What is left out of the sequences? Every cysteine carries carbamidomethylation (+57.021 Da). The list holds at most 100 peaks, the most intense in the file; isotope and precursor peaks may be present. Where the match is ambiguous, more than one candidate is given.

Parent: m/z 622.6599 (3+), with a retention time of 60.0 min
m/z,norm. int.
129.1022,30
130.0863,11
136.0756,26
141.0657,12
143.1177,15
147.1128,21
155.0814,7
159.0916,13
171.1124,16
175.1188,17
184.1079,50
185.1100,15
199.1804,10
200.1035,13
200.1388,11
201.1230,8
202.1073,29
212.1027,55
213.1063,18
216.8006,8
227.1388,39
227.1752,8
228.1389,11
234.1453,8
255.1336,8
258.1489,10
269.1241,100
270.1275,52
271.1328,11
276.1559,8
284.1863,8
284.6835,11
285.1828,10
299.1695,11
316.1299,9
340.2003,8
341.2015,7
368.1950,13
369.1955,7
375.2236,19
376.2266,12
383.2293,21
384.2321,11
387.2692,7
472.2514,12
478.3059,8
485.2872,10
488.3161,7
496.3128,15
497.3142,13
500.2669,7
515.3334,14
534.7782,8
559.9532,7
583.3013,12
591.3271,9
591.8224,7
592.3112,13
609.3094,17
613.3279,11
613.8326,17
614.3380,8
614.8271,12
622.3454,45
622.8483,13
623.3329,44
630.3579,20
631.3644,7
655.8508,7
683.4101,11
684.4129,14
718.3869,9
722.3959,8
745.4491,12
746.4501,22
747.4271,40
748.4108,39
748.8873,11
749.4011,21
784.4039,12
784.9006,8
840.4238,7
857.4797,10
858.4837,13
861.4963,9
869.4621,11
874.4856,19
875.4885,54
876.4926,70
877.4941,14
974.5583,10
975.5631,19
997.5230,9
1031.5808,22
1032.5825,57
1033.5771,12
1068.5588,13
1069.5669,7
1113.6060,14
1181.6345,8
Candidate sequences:
- VAQAWELAQFIHHTSK (0.99)
Modified residues: none | Formula: C86H128N24O23 | Precursor mass error: -0.3 ppm | Matched intensity: 15% | Backbone bonds with an ion: 13 of 15 | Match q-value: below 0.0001 | From protein: Sphingomyelin phosphodiesterase 2 (Smpd2, O70572) | Measured neutral mass: 1864.958 Da
Ions assigned:
147.11,y1
234.15,y2
472.25,y4
609.31,y5
722.40,y6
1068.56,y9
534.78,y9^2
1181.63,y10
591.33,y10^2
655.85,y11^2
748.89,y12^2
784.40,y13^2
171.11,b2
299.17,b3
869.46,b8
997.52,b9
129.10,y1-H2O
130.09,y1-NH3
159.09,y3-H2O^2
143.12,a2
784.90,y13^2+i
1069.57,y9+i

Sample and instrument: Source organism: Mus musculus. Sample details: strain: C57BL/6; material: jejunum enterocytes. The protease used was trypsin. Note that fragmentation was by HCD.